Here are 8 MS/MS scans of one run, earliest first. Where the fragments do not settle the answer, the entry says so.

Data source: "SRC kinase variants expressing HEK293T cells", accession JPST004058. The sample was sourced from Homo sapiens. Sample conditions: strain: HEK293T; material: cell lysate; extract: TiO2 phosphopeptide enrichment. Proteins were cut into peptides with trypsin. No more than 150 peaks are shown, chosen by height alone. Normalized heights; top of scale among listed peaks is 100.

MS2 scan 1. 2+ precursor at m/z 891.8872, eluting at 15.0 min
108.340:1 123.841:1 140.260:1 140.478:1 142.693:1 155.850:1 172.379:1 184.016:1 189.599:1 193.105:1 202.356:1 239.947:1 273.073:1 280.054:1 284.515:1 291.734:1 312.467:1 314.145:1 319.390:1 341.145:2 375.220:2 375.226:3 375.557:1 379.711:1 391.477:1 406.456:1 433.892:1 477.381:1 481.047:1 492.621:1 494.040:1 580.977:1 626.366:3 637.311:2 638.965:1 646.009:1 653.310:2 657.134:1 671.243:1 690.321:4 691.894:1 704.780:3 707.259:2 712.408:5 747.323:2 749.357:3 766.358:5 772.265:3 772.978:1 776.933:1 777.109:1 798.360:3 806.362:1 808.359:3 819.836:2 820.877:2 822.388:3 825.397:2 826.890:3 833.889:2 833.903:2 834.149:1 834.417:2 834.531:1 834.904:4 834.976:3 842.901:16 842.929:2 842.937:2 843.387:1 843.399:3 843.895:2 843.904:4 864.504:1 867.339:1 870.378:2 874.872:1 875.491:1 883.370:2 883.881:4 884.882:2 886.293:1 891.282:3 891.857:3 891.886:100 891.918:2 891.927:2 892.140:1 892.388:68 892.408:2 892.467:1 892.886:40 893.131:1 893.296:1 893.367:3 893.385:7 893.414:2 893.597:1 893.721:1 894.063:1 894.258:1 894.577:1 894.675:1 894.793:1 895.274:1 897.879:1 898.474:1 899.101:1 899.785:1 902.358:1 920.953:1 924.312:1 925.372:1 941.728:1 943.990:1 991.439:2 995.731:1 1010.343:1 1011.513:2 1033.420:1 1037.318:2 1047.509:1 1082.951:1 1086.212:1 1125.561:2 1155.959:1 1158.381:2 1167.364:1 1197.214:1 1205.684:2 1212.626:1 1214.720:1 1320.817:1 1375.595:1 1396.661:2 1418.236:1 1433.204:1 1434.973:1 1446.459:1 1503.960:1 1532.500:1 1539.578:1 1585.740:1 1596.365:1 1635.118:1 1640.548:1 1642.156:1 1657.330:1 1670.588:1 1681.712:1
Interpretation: TSTSNS(+79.97)NNNASLHEVK [toss-up] / TSTS(+79.97)NSNNNASLHEVK [long shot] / T(+79.97)STSNSNNNASLHEVK [long shot] / TS(+79.97)TSNSNNNASLHEVK [long shot]
The fragments leave the site open.
Ions assigned (best match):
  375.226 y3
  704.780 b13^2
  712.408 y6
  747.323 y13^2
  772.265 b7
  842.901 prec-98^2
  883.370 prec-17^2
  886.293 b8
  891.886 prec^2
  902.358 b9-98
  1011.513 y9
  1125.561 y10
  1681.712 y15

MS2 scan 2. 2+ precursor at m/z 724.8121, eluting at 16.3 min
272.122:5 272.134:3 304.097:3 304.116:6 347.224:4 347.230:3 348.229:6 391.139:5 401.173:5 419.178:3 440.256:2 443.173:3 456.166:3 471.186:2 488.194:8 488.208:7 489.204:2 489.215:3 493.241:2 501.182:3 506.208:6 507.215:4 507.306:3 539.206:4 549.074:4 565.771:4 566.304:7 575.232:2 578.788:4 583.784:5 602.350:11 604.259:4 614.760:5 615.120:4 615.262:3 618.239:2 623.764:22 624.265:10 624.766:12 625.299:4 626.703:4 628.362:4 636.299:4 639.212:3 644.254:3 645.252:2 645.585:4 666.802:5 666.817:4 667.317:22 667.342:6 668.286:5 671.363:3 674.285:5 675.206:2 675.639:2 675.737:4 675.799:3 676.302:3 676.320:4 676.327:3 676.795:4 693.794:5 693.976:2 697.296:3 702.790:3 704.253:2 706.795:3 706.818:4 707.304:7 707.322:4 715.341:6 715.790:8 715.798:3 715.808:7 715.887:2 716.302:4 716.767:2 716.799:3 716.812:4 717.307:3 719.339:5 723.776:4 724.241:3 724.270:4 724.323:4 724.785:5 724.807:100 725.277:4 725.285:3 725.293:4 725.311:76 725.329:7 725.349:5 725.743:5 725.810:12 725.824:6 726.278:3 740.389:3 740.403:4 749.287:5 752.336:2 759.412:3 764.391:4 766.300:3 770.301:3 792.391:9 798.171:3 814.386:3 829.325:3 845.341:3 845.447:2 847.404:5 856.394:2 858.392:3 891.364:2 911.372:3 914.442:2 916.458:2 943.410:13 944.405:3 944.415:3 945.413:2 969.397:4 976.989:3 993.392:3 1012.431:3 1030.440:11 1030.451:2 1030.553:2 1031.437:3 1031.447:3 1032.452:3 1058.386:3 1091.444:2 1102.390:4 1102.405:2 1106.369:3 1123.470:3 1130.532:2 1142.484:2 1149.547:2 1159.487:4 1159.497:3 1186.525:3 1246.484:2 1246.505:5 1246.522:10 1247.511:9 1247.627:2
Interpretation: TTSESSSS(+79.97)PSASLK [very likely] / TTSESSS(+79.97)SPSASLK [long shot]
The fragments leave the site open.
Ions assigned (best match):
  272.122 b3-18
  347.230 y3
  419.178 b4
  488.194 b5-18
  506.208 b5
  507.215 b5 13C
  575.232 b6-18
  602.350 y6
  614.760 y12-18^2
  615.262 y12-18^2 13C
  623.764 y12^2
  624.265 y12^2 13C
  624.766 y12^2 13C2
  625.299 y13-98^2
  671.363 y7-98
  674.285 y13^2
  715.808 prec-18^2
  724.807 prec^2
  749.287 b8-98
  845.447 y9-98
  943.410 y9
  944.405 y9 13C
  944.415 y9 13C
  945.413 y9 13C2
  1012.431 y10-18
  1030.440 y10
  1031.437 y10 13C
  1091.444 b12-98
  1102.390 b11
  1159.487 y11
  1246.522 y12

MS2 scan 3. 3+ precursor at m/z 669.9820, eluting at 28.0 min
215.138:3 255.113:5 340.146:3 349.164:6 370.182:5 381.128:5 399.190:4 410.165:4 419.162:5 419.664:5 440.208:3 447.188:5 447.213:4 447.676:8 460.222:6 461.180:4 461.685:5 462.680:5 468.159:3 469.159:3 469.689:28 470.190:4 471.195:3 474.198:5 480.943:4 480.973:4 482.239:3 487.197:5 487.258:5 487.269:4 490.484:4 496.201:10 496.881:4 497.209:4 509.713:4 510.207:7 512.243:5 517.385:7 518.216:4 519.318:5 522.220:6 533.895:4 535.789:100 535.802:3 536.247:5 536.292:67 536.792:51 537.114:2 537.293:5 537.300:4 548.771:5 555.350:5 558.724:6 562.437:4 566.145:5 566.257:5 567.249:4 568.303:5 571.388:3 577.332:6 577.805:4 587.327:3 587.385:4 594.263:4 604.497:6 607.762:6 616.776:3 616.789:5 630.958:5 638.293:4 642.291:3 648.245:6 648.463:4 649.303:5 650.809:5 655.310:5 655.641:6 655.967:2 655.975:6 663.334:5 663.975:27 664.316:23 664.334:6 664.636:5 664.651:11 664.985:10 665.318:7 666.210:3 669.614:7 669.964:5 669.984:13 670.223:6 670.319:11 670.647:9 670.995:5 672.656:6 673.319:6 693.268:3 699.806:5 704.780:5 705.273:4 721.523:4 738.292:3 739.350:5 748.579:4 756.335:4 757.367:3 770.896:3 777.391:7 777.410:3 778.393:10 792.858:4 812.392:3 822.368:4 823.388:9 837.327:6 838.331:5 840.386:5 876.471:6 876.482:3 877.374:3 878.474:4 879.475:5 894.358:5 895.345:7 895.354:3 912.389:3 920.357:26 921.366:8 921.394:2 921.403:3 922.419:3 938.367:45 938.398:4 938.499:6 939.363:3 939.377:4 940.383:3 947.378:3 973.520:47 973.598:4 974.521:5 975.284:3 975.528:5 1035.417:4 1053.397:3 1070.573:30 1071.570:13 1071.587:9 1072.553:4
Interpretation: SGRS(+79.97)PTGNTPPVIDSVSEK [toss-up] / S(+79.97)GRSPTGNTPPVIDSVSEK [long shot]
The fragments leave the site open.
Ions assigned (best match):
  370.182 b4-98
  381.128 int GRS(+79.97)
  410.165 b8-18^2
  419.162 b8^2
  419.664 b8^2 13C
  461.180 b9-17^2
  468.159 b4
  469.689 b9^2
  470.190 b9^2 13C
  487.269 y9^2
  509.713 b10-17^2
  518.216 b10^2
  535.789 y10^2
  536.292 y10^2 13C
  536.792 y10^2 13C2
  537.293 y10^2 13C3
  577.805 y11-17^2
  607.762 b12-17^2
  648.245 b6-18
  663.334 y13-17^2
  663.975 prec-18^3
  664.316 prec-18^3 13C
  664.651 prec-18^3 13C2
  664.985 prec-18^3 13C3
  669.984 prec^3
  670.319 prec^3 13C
  670.647 prec^3 13C2
  705.273 b7-18
  739.350 b8-98
  770.896 y15^2
  777.391 y7
  823.388 b16^2
  837.327 b8
  838.331 b8 13C
  840.386 b9-98
  876.471 y8
  920.357 b9-18
  921.366 b9-18 13C
  922.419 b18-18^2
  938.367 b9
  939.363 b9 13C
  973.520 y9
  974.521 y9 13C
  975.528 y9 13C2
  1035.417 b10
  1070.573 y10
  1071.570 y10 13C

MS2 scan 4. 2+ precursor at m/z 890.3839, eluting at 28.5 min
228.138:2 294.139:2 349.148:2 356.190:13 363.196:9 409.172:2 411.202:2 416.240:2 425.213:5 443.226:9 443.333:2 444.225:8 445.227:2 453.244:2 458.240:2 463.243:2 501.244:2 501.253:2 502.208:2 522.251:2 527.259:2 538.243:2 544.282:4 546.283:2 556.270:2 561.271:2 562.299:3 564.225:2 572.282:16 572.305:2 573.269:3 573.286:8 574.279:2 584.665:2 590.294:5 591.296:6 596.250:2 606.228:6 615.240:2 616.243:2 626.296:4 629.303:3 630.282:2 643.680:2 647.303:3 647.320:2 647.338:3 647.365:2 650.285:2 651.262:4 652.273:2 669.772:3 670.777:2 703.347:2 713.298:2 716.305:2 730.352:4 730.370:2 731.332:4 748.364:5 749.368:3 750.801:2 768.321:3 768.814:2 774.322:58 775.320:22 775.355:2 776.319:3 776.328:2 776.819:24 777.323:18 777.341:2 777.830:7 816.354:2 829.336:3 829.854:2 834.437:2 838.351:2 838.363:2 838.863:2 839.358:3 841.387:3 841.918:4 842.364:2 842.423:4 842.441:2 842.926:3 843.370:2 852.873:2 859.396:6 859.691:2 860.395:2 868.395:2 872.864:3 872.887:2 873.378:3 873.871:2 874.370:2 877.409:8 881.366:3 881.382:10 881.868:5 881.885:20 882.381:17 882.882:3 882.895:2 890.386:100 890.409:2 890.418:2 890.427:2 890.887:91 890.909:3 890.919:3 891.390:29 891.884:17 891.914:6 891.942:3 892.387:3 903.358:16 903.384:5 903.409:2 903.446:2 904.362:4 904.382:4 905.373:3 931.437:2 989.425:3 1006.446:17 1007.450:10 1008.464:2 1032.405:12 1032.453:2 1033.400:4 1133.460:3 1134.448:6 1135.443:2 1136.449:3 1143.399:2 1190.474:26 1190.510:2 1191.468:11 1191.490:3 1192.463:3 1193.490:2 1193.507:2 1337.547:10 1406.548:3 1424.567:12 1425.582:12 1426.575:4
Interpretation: NLQSFGTEEPAY(+79.97)STR [near certain]
Ions assigned:
  228.138 b2
  356.190 b3
  363.196 y3
  425.213 b4-18
  443.226 b4
  562.299 a5
  572.282 b5-18
  573.269 b5-17
  573.286 b5-18 13C
  590.294 b5
  606.228 y4
  629.303 b6-18
  630.282 b6-17
  647.320 b6
  730.352 b7-18
  731.332 b7-17
  748.364 b7
  749.368 b7 13C
  768.321 y13-17^2
  774.322 y6
  775.320 y6 13C
  776.319 y6 13C2
  776.328 y6 13C2
  776.819 y13^2
  777.323 y13^2 13C
  777.830 y13^2 13C2
  841.387 prec-98^2
  859.396 b8-18
  860.395 b8-18 13C
  877.409 b8
  881.382 prec-18^2
  881.868 prec-17^2
  881.885 prec-18^2 13C
  882.381 prec-18^2 13C2
  882.882 prec-18^2 13C3
  890.386 prec^2
  903.358 y7
  989.425 b9-17
  1006.446 b9
  1007.450 b9 13C
  1032.405 y8
  1033.400 y8 13C
  1133.460 y9
  1190.474 y10
  1191.468 y10 13C
  1192.463 y10 13C2
  1337.547 y11
  1406.548 y12-18
  1424.567 y12
  1425.582 y12 13C
  1426.575 y12 13C2

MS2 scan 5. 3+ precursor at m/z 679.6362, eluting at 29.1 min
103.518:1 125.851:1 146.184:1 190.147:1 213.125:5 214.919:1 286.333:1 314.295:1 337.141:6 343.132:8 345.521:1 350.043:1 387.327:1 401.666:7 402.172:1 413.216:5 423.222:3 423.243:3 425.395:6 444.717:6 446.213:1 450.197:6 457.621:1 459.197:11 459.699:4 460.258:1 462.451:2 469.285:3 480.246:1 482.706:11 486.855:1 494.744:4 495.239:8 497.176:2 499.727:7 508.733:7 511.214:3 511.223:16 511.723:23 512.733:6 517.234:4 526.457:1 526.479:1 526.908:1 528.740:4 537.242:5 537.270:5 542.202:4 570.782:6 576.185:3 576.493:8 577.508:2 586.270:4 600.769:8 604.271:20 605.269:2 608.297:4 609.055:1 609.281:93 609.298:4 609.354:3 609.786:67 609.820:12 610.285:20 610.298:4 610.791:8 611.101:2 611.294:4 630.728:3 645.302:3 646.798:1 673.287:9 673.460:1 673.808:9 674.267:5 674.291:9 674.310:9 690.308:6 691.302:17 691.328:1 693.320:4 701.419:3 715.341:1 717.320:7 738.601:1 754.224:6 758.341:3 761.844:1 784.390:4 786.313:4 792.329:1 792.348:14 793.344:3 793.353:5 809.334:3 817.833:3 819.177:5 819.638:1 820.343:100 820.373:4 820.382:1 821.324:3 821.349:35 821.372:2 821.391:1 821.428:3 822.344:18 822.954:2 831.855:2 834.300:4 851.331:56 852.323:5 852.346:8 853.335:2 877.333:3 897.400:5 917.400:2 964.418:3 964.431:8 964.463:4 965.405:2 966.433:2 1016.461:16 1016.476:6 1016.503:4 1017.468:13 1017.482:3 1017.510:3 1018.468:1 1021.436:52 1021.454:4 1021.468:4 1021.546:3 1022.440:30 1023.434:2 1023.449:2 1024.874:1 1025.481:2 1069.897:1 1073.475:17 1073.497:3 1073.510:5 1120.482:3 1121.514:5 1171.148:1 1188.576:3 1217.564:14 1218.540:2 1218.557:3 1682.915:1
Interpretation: RSDSASSEPVGIY(+79.97)QGFEK [near certain]
Ions assigned:
  337.141 b7-18^2
  401.666 b8-18^2
  423.222 y3
  450.197 b9-18^2
  459.197 b9^2
  459.699 b9^2 13C
  480.246 y4
  482.706 y7^2
  499.727 b10-18^2
  508.733 b10^2
  511.223 y8^2
  517.234 b5
  528.740 b11-17^2
  537.242 b11^2
  542.202 int GIY(+79.97)Q
  576.185 int Y(+79.97)QGF
  600.769 y10-17^2
  604.271 b6
  605.269 b6 13C
  608.297 y5
  609.281 y10^2
  609.786 y10^2 13C
  610.285 y10^2 13C2
  610.791 y10^2 13C3
  673.287 b7-18
  673.808 y11^2
  674.267 b7-17
  674.310 y11^2 13C
  691.302 b7
  717.320 y12^2
  792.348 a8
  793.353 a8 13C
  820.343 b8
  834.300 y6-17
  851.331 y6
  897.400 y16^2
  917.400 b9
  964.418 y7
  1016.461 b10
  1017.468 b10 13C
  1018.468 b10 13C2
  1021.436 y8
  1073.475 b11
  1120.482 y9
  1217.564 y10

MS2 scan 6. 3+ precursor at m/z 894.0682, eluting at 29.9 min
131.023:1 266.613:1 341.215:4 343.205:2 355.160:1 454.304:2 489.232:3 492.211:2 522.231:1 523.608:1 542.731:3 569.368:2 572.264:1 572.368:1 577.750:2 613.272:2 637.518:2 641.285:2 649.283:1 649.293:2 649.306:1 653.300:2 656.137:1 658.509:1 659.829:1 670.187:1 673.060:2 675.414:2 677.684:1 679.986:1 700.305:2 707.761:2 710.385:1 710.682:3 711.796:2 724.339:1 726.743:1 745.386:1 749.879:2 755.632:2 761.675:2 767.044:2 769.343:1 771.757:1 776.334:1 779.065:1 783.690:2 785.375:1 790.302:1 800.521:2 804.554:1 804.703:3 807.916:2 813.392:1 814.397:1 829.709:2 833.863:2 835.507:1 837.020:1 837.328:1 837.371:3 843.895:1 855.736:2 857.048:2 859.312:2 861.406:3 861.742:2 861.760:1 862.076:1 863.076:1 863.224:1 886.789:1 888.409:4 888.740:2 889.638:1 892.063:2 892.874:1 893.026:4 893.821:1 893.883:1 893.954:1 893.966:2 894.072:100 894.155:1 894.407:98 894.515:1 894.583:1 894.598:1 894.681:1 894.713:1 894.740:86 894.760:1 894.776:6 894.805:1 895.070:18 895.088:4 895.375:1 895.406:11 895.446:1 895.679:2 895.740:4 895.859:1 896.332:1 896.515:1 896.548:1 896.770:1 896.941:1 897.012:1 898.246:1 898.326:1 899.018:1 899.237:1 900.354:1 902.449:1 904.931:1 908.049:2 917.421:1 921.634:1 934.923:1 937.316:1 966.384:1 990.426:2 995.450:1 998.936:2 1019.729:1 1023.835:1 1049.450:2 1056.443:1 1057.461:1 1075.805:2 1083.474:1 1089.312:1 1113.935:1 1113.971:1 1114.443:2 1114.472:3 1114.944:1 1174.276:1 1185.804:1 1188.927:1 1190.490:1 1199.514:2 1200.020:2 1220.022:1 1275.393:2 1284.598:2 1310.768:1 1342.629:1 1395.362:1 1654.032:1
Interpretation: LGLGLDDESNNQQAAATQS(+79.97)PGDSRR [toss-up] / LGLGLDDESNNQQAAATQSPGDS(+79.97)RR [long shot] / LGLGLDDESNNQQAAAT(+79.97)QSPGDSRR [long shot]
The fragments leave the site open.
Ions assigned (best match):
  341.215 b4
  454.304 b5
  577.750 y10^2
  613.272 y11^2
  813.392 b8
  814.397 b8 13C
  833.863 y15^2
  837.328 y7-17
  837.371 y23^3
  861.406 prec-98^3
  861.742 prec-98^3 13C
  862.076 prec-98^3 13C2
  888.409 prec-17^3
  888.740 prec-17^3 13C
  894.072 prec^3
  894.407 prec^3 13C
  990.426 y18-17^2
  998.936 y18^2
  1056.443 y19^2
  1083.474 y9
  1113.971 y20^2
  1114.472 y20^2 13C
  1190.490 y22-17^2

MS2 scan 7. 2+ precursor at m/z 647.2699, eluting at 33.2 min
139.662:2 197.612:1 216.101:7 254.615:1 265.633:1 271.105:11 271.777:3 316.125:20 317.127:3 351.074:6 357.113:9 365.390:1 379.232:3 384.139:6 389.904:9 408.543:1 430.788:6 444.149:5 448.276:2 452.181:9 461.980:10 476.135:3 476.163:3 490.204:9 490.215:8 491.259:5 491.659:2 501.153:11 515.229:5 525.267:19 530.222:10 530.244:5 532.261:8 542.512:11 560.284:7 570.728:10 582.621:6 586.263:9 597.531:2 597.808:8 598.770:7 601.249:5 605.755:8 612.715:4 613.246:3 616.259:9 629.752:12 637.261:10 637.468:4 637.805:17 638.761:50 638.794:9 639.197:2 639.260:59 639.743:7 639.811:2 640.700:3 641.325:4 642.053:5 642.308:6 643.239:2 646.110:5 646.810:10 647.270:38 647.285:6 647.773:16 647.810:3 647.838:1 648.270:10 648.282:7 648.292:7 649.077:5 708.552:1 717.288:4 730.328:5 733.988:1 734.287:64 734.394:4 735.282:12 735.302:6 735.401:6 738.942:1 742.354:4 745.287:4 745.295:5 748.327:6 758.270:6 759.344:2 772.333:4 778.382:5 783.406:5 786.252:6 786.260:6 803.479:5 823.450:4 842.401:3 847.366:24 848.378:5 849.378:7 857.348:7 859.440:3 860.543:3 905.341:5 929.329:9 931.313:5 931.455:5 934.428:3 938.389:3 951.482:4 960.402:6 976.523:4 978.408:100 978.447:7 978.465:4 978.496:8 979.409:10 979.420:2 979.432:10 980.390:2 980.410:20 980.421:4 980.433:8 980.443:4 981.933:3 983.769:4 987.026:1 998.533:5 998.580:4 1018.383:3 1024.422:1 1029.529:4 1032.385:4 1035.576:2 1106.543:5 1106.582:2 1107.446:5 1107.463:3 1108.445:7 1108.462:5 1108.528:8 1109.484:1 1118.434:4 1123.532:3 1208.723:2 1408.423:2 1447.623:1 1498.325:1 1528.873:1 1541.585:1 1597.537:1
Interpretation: WEMIY(+79.97)SGATR [near certain]
Ions assigned:
  316.125 b2
  317.127 b2 13C
  444.149 int IY(+79.97)S
  491.259 y5
  638.761 prec-17^2
  639.260 prec-17^2 13C
  647.270 prec^2
  647.773 prec^2 13C
  648.270 prec^2 13C2
  734.287 y6
  847.366 y7
  929.329 b7-18
  960.402 y8-18
  978.408 y8
  1018.383 b8
  1107.446 y9

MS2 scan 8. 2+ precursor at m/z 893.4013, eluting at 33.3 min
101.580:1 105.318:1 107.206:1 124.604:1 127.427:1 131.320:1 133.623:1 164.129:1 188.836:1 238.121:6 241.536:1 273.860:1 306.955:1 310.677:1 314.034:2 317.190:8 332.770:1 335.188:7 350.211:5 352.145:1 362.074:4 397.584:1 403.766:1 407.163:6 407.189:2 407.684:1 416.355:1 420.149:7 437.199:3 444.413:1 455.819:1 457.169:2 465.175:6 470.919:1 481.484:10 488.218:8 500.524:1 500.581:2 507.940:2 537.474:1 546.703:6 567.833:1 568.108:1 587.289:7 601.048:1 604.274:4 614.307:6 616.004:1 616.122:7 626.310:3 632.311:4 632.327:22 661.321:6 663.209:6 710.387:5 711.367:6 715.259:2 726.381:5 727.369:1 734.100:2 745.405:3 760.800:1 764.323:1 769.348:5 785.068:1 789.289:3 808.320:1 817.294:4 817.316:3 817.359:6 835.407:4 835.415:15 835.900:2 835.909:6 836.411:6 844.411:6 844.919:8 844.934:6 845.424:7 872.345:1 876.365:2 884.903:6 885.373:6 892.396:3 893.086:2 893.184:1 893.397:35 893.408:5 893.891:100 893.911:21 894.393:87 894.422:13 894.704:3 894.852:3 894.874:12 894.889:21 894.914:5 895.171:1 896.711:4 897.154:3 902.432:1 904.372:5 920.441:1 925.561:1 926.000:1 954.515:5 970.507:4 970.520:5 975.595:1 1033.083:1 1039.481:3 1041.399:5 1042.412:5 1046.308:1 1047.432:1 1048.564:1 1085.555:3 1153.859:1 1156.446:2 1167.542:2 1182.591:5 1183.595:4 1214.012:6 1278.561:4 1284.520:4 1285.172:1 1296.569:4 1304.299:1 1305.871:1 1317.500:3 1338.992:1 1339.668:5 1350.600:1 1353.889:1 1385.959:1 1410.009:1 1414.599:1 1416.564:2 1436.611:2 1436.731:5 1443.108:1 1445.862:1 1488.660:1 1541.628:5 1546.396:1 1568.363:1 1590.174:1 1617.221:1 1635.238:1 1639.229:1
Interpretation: SYVSS(+79.97)PDPQLEENLK [very likely]
Ions assigned:
  437.199 b4
  614.307 y5-18
  626.310 y11-98^2
  632.327 y5
  745.405 y6
  844.411 prec-98^2
  844.919 prec-98^2 13C
  845.424 prec-98^2 13C2
  884.903 prec-17^2
  893.397 prec^2
  970.520 y8
  1041.399 b9
  1085.555 y9
  1182.591 y10
  1183.595 y10 13C
  1436.611 y12